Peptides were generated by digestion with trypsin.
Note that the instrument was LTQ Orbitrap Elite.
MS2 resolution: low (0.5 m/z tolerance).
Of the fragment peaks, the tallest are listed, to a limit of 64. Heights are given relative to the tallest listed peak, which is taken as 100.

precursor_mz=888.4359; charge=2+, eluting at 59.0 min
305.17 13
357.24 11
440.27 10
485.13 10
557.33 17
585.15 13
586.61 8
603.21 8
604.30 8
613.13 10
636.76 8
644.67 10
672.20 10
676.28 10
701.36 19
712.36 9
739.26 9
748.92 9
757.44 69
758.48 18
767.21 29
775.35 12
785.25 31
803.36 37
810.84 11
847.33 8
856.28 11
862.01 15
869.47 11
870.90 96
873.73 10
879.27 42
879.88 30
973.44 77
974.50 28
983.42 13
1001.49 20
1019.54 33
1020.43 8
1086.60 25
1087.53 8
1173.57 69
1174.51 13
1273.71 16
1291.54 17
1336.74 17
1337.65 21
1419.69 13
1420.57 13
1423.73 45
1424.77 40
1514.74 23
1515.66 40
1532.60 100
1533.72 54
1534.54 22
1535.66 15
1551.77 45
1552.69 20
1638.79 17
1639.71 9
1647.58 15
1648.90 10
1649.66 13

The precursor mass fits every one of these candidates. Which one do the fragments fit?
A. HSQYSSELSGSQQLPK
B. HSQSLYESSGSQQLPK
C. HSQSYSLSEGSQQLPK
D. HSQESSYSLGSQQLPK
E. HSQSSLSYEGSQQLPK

Candidate C: HSQSYSLSEGSQQLPK.

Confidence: 0.99
Marked peaks:
- y3, 357.24
- b4, 440.27
- b5-H2O, 585.15
- b5, 603.21
- b6-H2O, 672.20
- y13++, 712.36
- y7, 757.44
- y7 M+1, 758.48
- a7, 775.35
- b7, 803.36
- y8-NH3, 869.47
- precursor-H2O++, 879.27
- y9, 973.44
- y9 M+1, 974.50
- b9-H2O, 1001.49
- b9, 1019.54
- b9 M+1, 1020.43
- y10, 1086.60
- y10 M+1, 1087.53
- y11, 1173.57
- y11 M+1, 1174.51
- b12, 1291.54
- y12, 1336.74
- b13, 1419.69
- b13 M+1, 1420.57
- y13, 1423.73
- y13 M+1, 1424.77
- b14-H2O, 1514.74
- b14-NH3, 1515.66
- b14, 1532.60
- b14 M+1, 1533.72
- y14, 1551.77
- y14 M+1, 1552.69
- y15, 1638.79
- y15 M+1, 1639.71